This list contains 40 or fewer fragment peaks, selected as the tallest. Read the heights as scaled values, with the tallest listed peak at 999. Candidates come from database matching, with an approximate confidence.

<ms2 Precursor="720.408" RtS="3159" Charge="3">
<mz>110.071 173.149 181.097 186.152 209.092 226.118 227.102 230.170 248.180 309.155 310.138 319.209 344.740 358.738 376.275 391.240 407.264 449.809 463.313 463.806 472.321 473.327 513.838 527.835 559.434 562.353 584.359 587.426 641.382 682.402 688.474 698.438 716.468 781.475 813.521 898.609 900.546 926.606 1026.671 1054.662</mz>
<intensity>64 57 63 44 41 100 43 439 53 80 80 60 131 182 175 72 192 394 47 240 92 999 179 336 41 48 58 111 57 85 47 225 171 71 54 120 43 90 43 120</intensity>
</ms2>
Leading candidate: [+229.1629]-K[+229.1629]EPIQPET[+79.9663]PQPK[+229.1629]
Certainty: 0.99
Not ruled out: -
Mods: a TMT 6/10/11-plex tag on the N-terminus, a TMT 6/10/11-plex tag on K1, phosphorylation on T8 and a TMT 6/10/11-plex tag on K12 | Molecular formula: C86[13C]12H163N19[15N]3O29P | Intensity explained: 73% | Protein's organism: Homo sapiens | Neutral mass: 2158.202 Da | Order not shown by the fragments: P6-T8, P9-Q10
Annotated peaks: internal-EP-H2O at 209.092; internal-QP at 226.118; internal-EP at 227.102; whole tag at 230.170; b2^2 at 358.738; y1 at 376.275; y5-H3PO4^2 at 391.240; b3^2 at 407.264; b4^2 at 463.806; y2 at 473.327; b5^2 at 527.835; a1 at 559.434; y3-NH3 at 584.359; b1 at 587.426; b8-H3PO4^2 at 682.402; a2 at 688.474; y4 at 698.438; b2 at 716.468; y5-H3PO4 at 781.475; b3 at 813.521; a4 at 898.609; b4 at 926.606; a5 at 1026.671; b5 at 1054.662

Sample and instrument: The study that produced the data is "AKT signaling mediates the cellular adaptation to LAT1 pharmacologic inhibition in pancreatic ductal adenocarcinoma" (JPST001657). Species sampled: Homo sapiens. Protein cleavage by trypsin. Data were collected on Q Exactive.